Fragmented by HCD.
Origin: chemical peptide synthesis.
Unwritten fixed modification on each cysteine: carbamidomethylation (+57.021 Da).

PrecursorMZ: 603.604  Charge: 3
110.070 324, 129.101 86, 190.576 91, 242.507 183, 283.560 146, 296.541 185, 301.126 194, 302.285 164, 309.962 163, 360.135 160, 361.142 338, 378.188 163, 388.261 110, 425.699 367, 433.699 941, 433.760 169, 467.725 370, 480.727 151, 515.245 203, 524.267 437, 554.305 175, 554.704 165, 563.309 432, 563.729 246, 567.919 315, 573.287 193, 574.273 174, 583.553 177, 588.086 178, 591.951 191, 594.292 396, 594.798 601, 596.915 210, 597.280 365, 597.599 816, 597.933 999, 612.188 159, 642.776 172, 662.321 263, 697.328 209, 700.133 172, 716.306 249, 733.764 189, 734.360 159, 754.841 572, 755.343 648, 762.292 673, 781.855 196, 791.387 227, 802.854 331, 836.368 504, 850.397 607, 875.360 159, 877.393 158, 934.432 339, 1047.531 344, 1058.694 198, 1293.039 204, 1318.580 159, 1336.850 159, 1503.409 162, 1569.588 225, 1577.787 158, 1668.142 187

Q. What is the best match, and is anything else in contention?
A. HYDCSVLGSQHFSSGK (prob. 0.99)

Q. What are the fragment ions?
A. {"597.933": "prec-17^3", "597.599": "prec-18^3", "762.292": "b6", "755.343": "y14^2 M+1", "754.841": "y14^2", "836.368": "y15^2", "524.267": "y10^2", "467.725": "y9^2", "1047.531": "y10", "934.432": "y9", "110.070": "immonium H", "662.321": "y6", "716.306": "b12^2", "697.328": "y13^2", "301.126": "b2", "642.776": "b11^2", "875.360": "b7", "129.101": "y1-18"}

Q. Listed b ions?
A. b2, b6, b7, b11 and b12.

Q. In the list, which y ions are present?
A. y6, y9, y10, y13, y14 and y15.

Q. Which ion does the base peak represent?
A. Identity of m/z 597.933: prec-17^3 - the whole peptide after loss of ammonia.